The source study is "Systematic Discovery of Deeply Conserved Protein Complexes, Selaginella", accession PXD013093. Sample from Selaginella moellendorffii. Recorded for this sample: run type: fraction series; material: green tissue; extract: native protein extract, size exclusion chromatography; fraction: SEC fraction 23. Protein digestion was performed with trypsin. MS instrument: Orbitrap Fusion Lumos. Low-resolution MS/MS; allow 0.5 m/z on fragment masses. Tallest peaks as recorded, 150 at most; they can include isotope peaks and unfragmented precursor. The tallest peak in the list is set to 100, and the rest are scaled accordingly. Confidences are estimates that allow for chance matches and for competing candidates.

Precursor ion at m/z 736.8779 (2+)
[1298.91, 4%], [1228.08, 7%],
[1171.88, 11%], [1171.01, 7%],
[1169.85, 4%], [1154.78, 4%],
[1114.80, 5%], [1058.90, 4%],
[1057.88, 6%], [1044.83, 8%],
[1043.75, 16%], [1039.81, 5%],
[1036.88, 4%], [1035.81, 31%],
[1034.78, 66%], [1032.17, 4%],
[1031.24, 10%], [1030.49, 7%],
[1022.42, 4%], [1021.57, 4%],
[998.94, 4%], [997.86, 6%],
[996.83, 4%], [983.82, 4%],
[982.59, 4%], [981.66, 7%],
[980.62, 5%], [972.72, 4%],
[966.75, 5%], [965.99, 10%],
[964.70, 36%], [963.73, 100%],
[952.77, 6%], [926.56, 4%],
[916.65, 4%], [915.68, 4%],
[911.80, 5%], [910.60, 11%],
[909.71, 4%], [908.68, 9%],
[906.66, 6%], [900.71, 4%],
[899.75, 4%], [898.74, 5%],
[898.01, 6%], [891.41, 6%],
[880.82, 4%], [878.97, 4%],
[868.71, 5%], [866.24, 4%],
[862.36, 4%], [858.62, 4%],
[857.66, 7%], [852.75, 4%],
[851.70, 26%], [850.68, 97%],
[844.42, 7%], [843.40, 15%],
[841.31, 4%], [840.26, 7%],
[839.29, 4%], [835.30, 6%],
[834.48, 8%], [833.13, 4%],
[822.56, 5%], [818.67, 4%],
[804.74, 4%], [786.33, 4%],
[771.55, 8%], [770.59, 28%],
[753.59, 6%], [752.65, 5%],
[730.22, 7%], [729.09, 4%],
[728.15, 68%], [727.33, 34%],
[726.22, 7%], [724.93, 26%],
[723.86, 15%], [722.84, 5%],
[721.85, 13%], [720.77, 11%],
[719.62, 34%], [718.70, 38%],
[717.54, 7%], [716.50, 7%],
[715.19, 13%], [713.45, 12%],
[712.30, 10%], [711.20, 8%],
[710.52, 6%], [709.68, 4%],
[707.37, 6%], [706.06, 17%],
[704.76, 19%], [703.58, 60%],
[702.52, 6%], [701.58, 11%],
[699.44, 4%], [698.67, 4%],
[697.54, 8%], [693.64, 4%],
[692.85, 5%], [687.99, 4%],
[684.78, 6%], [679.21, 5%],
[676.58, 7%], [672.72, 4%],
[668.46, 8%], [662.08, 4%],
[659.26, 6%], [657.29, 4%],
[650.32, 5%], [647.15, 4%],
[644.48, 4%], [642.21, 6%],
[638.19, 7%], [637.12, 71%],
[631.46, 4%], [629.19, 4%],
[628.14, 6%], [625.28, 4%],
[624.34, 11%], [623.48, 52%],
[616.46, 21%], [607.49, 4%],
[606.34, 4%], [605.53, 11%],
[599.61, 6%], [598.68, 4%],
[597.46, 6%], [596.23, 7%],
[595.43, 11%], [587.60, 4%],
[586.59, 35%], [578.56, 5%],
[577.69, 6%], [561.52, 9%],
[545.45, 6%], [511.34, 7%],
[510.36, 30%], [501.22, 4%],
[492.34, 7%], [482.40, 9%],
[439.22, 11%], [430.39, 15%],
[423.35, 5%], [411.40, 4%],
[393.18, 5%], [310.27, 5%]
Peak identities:
ion	m/z
a4	411.40
y4	430.39
a5 or y9 2+	482.40
b5	510.36
b5 isotope	511.34
y5	545.45
y11 2+	586.59
a6	595.43
b6-H2O	605.53
b6-H2O isotope	606.34
y6	616.46
b6	623.48
b6 isotope	624.34
y12 2+	637.12
y13 2+	701.58
y7	703.58
y7 isotope	704.76
p-H2O 2+	728.15
b7-H2O	752.65
b7	770.59
b7 isotope	771.55
y8	850.68
y8 isotope	851.70
b8	857.66
b8 isotope	858.62
b9-H2O	910.60
b9-H2O isotope	911.80
y9	963.73
y9 isotope	964.70
y10	1034.78
y10 isotope	1035.81
b10	1043.75
b10 isotope	1044.83
y11-NH3	1154.78
y11	1171.88
b13	1298.91
Best match: AETHALFSADAIAR (very high, 99%)
Monoisotopic mass: 1471.7419 Da
Precursor mass error: -0.5 ppm
Intensity explained: 54%
Bonds covered: 11 of 13
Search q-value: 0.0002
Measured neutral mass: 1471.741 Da
Residues whose order the peaks leave open: A11-A13